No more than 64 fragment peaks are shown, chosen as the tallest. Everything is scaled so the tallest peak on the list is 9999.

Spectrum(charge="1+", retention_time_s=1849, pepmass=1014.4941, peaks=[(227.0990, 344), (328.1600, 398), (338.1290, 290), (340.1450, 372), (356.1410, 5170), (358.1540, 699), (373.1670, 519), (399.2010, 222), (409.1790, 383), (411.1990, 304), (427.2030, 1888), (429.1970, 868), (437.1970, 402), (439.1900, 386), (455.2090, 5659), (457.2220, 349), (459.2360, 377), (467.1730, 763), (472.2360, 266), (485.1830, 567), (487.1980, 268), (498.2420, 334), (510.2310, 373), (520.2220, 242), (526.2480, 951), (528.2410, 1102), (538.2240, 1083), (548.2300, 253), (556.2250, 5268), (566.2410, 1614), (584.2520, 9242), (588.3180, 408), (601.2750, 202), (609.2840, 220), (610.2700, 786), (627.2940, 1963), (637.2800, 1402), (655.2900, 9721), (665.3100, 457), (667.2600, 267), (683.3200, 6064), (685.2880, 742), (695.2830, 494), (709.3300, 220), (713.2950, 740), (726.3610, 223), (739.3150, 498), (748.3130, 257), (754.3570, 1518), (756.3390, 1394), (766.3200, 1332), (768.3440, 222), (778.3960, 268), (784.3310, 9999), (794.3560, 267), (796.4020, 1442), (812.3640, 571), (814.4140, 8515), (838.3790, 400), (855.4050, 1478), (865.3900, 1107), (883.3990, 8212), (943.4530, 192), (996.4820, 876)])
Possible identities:
  AEPEEVEVL, probability 0.90
  EAPEEVEVL, probability 0.05
Modifications: none
Share of listed intensity explained: 80%
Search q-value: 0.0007
Taxon: Homo sapiens
Observed mass: 1013.487 Da
Stretches of unproven order: P3-E4
Fragment matches under the best match:
* 784.3310 = b7
* 655.2900 = b6
* 584.2520 = int(PEEVE)
* 814.4140 = y7
* 883.3990 = b8
* 683.3200 = int(PEEVEV)
* 455.2090 = int(PEEV)
* 556.2250 = b5
* 356.1410 = int(EPE)
* 627.2940 = a6
* 855.4050 = a8
* 796.4020 = y7-H2O
* 637.2800 = b6-H2O
* 756.3390 = a7
* 766.3200 = b7-H2O
* 865.3900 = b8-H2O
* 996.4820 = precursor-H2O
* 358.1540 = int(EEV)
* 485.1830 = int(EPEE)
* 588.3180 = y5
* 340.1450 = int(EEV-H2O)
* 457.2220 = int(EVEV)
* 227.0990 = int(EP)
* 338.1290 = int(EPE-H2O)
* 487.1980 = int(EEVE)
* 943.4530 = y8

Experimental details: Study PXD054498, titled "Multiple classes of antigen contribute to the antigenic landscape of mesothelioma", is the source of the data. The sample material stems from Homo sapiens. No protease step here; the peptides were measured undigested. The instrument in this experiment was Bruker Daltonics timsTOF series.